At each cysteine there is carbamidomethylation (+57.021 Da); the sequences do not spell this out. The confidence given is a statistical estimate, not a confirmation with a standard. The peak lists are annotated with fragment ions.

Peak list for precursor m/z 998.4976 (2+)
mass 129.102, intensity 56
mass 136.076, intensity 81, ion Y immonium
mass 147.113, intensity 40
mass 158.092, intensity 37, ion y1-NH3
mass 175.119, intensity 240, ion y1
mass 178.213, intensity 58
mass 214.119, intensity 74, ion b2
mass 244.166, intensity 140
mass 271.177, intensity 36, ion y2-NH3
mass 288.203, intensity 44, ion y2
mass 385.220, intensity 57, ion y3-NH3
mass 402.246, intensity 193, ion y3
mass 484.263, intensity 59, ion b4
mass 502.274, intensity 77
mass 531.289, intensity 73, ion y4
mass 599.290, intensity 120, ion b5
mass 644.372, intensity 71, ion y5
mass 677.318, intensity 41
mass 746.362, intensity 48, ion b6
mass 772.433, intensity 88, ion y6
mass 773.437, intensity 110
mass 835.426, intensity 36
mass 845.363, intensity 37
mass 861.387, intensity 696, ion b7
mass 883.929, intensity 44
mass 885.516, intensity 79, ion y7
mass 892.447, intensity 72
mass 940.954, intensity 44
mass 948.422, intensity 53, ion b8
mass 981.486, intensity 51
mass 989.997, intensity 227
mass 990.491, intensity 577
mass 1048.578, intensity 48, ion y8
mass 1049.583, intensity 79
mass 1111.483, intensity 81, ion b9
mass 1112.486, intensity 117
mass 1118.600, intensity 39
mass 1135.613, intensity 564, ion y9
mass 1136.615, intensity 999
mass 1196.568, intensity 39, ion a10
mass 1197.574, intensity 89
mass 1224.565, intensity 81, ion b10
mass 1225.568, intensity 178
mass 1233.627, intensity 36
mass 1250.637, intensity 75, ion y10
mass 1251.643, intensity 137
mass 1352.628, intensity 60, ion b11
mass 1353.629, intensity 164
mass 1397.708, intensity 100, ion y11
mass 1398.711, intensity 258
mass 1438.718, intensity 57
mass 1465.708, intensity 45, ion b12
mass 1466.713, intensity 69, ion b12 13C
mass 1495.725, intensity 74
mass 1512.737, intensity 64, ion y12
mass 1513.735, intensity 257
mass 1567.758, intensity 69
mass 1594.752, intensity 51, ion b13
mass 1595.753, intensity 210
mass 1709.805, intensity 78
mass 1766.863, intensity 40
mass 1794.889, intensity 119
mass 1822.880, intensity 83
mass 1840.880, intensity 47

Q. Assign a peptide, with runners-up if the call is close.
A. VNNRDFN(deam)SYIQLENLR 0.99

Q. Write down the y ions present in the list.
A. y1, y2, y3, y4, y5, y6, y7, y8, y9, y10, y11 and y12.

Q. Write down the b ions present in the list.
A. b2, b4, b5, b6, b7, b8, b9, b10, b11, b12 and b13.

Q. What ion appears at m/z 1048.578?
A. The signal at m/z 1048.578 is annotated y8: the last 8 residues (YIQLENLR), charge 1+.

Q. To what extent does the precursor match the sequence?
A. Calculated m/z 998.4978 implies an error of -0.2 ppm.